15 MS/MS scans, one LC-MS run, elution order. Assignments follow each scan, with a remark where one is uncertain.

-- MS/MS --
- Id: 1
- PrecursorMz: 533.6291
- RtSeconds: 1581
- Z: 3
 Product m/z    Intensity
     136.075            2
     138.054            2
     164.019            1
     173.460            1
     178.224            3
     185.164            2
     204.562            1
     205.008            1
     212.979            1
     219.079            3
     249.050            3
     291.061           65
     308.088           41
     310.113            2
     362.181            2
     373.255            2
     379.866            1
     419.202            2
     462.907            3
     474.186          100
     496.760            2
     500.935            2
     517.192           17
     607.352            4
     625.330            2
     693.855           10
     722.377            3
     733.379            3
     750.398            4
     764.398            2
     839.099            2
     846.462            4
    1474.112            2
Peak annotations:
y11++: 693.855
y12++: 750.398
y5: 607.352
y11+++: 462.907
y6: 722.377
a2: 185.164
b8++: 496.760
b6: 764.398
y3: 373.255
y10++: 625.330
imm(Y): 136.075
Putative peptide: VLHREELDAYVVR
Confidence: 90%
Could also be: none found
Mods: none | Calculated monoisotopic mass: 1597.8576 Da

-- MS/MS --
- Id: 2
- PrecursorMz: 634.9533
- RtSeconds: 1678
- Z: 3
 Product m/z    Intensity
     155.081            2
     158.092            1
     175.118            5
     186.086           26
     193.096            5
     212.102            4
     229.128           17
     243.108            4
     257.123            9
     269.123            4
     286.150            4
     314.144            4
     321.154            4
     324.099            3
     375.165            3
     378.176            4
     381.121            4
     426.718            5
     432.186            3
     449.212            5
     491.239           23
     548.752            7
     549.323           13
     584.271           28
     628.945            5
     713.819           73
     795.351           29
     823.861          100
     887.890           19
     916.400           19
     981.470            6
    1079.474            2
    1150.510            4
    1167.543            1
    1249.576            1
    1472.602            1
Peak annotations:
y14++: 823.861
y12++: 713.819
y13++: 795.351
y10++: 584.271
b3: 186.086
y8++: 491.239
y17++: 916.400
y16++: 887.890
a4: 229.128
y4: 549.323
b4: 257.123
y9++: 548.752
y8: 981.470
y1: 175.118
parent-H2O+++: 628.945
y7++: 426.718
a5: 286.150
b5: 314.144
int. GYC[+57.0215]: 381.121
y10-NH3: 1150.510
int. GGAG: 243.108
int. YC[+57.0215]: 324.099
y9-NH3: 1079.474
y11-NH3: 1249.576
a3: 158.092
y10: 1167.543
Putative peptide: AGGAGYC[+57.0215]VADESTDAFRR
Confidence: 99%
Could also be: none found
Mods: carbamidomethylation on C7 | Calculated monoisotopic mass: 1901.8326 Da

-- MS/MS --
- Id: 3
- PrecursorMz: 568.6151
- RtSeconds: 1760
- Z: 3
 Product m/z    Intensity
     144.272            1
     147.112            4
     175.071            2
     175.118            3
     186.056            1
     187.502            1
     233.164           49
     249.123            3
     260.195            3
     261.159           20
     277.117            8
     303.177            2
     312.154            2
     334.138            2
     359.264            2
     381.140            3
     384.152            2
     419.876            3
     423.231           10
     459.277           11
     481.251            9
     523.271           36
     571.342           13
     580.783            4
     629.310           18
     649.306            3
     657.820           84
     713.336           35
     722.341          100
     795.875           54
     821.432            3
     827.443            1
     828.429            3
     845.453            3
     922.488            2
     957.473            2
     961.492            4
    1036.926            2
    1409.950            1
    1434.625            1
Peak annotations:
y13++: 722.341
y12++: 657.820
y14++: 795.875
a2: 233.164
y9++: 523.271
y13-H2O++: 713.336
b2: 261.159
y11++: 629.310
y3: 459.277
y7++: 423.231
int. FE: 277.117
y10++: 580.783
int. FE-CO: 249.123
y7: 845.453
y1: 175.118
y12-NH3++: 649.306
y7-NH3: 828.429
int. FEG: 334.138
y8-NH3: 957.473
y2: 303.177
y7-H2O: 827.443
Putative peptide: IFEGPDAEGLTDRQR
Confidence: 99%
Could also be: none found
Mods: none | Calculated monoisotopic mass: 1702.8275 Da

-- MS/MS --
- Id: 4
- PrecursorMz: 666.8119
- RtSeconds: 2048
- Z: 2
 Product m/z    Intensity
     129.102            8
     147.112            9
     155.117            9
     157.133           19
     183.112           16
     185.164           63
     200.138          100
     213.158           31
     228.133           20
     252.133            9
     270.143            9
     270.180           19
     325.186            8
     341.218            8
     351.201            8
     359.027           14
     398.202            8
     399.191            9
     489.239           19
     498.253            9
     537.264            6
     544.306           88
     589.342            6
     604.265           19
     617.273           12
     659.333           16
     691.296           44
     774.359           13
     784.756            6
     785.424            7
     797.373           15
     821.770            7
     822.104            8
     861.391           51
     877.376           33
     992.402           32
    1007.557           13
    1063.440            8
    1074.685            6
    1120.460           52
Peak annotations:
a2: 185.164
y10: 1120.460
y6: 691.296
y7: 877.376
y8: 992.402
b2: 213.158
y5: 604.265
b3: 270.180
y4: 489.239
y11++: 617.273
b4: 341.218
y9: 1063.440
Putative peptide: VLGADWSDAENR
Confidence: 99%
Could also be: none found
Mods: none | Calculated monoisotopic mass: 1331.6106 Da
Probable co-eluting peptide: NLPATVEGANGLSDDPGTAAK [z=3] - y1 147.112, b2 228.133, b3 325.186, y6 544.306, y7 659.333, y8 774.359, y9 861.391

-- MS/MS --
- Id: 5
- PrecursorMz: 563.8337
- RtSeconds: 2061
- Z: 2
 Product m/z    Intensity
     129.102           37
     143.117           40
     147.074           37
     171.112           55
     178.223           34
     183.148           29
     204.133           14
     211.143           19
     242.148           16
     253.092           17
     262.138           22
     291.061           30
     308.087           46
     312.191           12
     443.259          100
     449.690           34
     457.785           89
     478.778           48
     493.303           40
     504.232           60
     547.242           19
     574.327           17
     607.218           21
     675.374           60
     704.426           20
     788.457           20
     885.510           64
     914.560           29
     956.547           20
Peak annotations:
y8++: 443.259
y8: 885.510
y6: 675.374
b2: 171.112
y9++: 478.778
a2: 143.117
int. PL-CO: 183.148
y7: 788.457
y9: 956.547
int. PL: 211.143
y5: 574.327
b3: 242.148
int. PLT: 312.191
Putative peptide: AVAPLTQALSR
Confidence: 99%
Could also be: none found
Mods: none | Calculated monoisotopic mass: 1125.6506 Da

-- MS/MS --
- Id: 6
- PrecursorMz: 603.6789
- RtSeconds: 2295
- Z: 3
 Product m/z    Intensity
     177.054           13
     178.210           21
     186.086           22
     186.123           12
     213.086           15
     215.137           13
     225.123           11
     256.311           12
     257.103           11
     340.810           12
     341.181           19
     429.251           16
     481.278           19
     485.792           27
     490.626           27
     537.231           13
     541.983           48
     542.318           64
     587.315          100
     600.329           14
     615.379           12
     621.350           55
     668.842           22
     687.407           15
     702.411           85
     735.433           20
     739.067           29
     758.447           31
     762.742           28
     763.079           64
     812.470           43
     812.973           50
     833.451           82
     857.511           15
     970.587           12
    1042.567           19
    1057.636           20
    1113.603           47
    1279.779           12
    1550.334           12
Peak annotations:
y16+++ iso1: 542.318
y16++ iso1: 812.973
y16+++: 541.983
y16++: 812.470
y7: 758.447
b2: 186.086
y10: 1057.636
y14++: 735.433
y8: 857.511
y6: 687.407
y9: 970.587
Putative peptide: ANPGPTTISLVAGVRVEK
Confidence: 90%
Could also be: none found
Mods: none | Calculated monoisotopic mass: 1808.0156 Da

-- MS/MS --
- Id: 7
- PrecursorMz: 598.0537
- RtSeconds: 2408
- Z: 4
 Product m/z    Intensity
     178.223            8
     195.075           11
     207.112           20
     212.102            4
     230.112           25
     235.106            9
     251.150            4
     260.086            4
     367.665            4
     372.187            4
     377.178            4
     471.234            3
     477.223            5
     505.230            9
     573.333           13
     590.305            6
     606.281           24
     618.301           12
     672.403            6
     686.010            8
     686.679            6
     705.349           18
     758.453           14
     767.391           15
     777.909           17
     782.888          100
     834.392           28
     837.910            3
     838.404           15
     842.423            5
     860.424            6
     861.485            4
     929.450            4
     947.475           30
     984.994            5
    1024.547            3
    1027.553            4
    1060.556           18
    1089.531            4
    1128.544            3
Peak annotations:
y17-H2O++: 947.475
a2: 207.112
y14++: 777.909
y6: 758.453
b2: 235.106
y19+++: 686.010
y15++: 842.423
y18++: 984.994
y9: 1027.553
int. SGD: 260.086
Putative peptide: AYVSGDLEPHGVHPGDPYPLLR
Confidence: 90%
Could also be: none found
Mods: none | Calculated monoisotopic mass: 2388.1862 Da
Probable co-eluting peptide: TQFGYHLLEVTSRQD [z=3] - b2 230.112, b3 377.178, y4 505.230, y5 606.281, y6 705.349, y7 834.392, y9 1060.556, b9 1089.531

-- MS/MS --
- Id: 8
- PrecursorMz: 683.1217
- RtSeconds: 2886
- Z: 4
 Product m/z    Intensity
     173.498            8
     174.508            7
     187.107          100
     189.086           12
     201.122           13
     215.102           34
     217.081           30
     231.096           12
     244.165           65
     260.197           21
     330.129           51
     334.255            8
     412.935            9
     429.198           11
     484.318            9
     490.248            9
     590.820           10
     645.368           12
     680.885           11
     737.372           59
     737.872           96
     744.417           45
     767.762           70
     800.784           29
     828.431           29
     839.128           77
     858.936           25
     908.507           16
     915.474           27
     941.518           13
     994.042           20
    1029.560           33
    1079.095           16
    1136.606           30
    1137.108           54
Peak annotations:
a2: 187.107
y25+++: 839.128
y23+++: 767.762
y2: 244.165
b3: 330.129
b2: 215.102
y8: 828.431
y24+++: 800.784
y9: 941.518
b4: 429.198
Putative peptide: DVDVAGTAVGRGELVVLHIAGANRDPK
Confidence: 60%
Could also be: other (40%)

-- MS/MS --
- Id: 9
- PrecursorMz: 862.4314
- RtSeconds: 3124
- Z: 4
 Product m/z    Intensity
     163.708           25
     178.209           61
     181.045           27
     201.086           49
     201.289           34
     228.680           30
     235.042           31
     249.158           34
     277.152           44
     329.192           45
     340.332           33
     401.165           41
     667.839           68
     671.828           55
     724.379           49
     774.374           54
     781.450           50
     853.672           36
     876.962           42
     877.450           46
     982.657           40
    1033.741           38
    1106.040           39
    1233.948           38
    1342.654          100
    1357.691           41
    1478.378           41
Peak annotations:
y13: 1342.654
y13++: 671.828
y7: 774.374
b2: 201.086
y3: 329.192
y17++: 876.962
b4: 401.165
y25-H2O++: 1357.691
Putative peptide: AEEAINSGFFEREITPVTLPDGTVVSKDDGPR
Confidence: 60%
Could also be: other (40%)

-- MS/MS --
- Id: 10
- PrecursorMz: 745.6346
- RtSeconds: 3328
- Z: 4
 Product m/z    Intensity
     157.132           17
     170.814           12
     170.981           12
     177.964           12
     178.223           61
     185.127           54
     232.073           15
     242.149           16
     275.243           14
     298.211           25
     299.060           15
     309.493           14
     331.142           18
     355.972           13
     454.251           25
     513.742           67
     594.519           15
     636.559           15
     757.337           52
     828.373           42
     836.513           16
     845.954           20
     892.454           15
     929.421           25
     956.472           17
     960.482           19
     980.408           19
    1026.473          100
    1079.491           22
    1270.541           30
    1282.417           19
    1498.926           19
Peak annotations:
y10: 1026.473
y10++: 513.742
b2: 185.127
y7: 757.337
y8: 828.373
y12: 1270.541
b3: 298.211
y9: 929.421
y4: 454.251
int. C[+57.0215]AV: 331.142
a2: 157.132
int. AC[+57.0215]: 232.073
Putative peptide: LALAC[+57.0215]AVVGRPELVFLDEPTAGMDAHAR
Confidence: 90%
Could also be: none found
Mods: carbamidomethylation on C5 | Calculated monoisotopic mass: 2978.5106 Da

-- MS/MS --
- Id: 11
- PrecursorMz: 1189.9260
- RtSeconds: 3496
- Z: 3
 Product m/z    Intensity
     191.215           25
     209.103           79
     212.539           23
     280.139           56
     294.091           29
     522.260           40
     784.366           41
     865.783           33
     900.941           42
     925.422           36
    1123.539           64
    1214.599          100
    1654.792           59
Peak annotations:
y11: 1214.599
b2: 209.103
b10: 1123.539
y15: 1654.792
b3: 280.139
b17++: 900.941
b7: 784.366
b5: 522.260
Putative peptide: HAAIEFDEPIPSATALHLPLDDPQEAPDGYPIK
Confidence: 90%
Could also be: none found
Mods: none | Calculated monoisotopic mass: 3566.7569 Da

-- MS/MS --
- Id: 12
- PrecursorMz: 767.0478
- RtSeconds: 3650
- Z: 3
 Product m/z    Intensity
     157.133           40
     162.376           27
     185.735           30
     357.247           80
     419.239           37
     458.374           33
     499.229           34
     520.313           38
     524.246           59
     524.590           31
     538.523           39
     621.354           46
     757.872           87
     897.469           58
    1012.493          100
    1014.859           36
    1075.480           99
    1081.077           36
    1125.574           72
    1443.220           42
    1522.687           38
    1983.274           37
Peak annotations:
y8: 1012.493
b9: 1075.480
y3: 357.247
y9: 1125.574
y7: 897.469
y5: 621.354
a2: 157.133
y4: 520.313
Putative peptide: LAAEQHDFYVLDEFTYPLK
Confidence: 90%
Could also be: none found
Mods: none | Calculated monoisotopic mass: 2298.1208 Da

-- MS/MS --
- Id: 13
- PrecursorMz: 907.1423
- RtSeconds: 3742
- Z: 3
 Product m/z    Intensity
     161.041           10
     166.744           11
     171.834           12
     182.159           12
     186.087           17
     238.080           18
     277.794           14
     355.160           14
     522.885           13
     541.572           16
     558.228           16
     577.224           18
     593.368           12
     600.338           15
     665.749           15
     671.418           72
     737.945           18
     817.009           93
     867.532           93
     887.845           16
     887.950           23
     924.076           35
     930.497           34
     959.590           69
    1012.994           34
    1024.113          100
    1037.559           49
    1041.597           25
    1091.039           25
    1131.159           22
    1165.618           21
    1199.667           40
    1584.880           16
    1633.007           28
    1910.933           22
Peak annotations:
y6: 671.418
y20++: 1037.559
y12: 1199.667
y18++: 930.497
y10: 1041.597
y23++: 1165.618
b2: 186.087
b6-NH3: 558.228
y12++: 600.338
Putative peptide: GQGFNAATLEFGDLVSAGVVDPAKVTR
Confidence: 90%
Could also be: none found
Mods: none | Calculated monoisotopic mass: 2718.3977 Da

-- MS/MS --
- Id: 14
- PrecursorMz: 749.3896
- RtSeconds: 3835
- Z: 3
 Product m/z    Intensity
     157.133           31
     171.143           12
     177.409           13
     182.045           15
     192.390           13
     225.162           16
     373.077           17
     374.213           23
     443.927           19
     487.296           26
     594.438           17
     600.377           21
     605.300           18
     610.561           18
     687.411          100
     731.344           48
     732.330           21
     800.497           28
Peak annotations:
y6: 687.411
a2: 157.133
y7: 800.497
y4: 487.296
y3: 374.213
y5: 600.377
Putative peptide: AINDYLGHTAGDAFISILAQR
Confidence: 90%
Could also be: none found
Mods: none | Calculated monoisotopic mass: 2245.1491 Da

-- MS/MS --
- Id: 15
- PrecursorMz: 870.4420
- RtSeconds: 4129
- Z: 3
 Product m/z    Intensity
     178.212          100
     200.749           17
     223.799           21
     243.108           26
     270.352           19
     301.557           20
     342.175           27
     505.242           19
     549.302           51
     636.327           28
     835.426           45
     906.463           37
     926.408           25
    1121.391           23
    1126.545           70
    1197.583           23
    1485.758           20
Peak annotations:
y11: 1126.545
y5: 549.302
y8: 835.426
y9: 906.463
y6: 636.327
b4: 342.175
b3: 243.108
y12: 1197.583
Putative peptide: NGAVDALTTDEVILAGYAAQSPGTFK
Confidence: 90%
Could also be: none found
Mods: none | Calculated monoisotopic mass: 2608.3021 Da

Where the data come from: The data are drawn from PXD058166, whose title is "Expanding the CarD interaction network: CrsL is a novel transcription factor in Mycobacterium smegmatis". The sample was taken from Mycolicibacterium smegmatis. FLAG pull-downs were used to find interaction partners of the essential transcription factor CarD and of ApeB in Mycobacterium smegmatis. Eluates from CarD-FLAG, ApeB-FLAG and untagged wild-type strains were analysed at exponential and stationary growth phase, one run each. Recorded for this sample: material: cells; genotype: CarD-FLAG; treatment: anhydrotetracycline induction; dose: 1 ng/mL anhydrotetracycline; time: stationary phase (24 h); medium: Middlebrook 7H9 with 0.2% glycerol and 0.05% Tween 80; extract: anti-FLAG immunoprecipitation eluate. Proteins were cut into peptides with trypsin. Data were collected with HCD fragmentation on Orbitrap Fusion Lumos.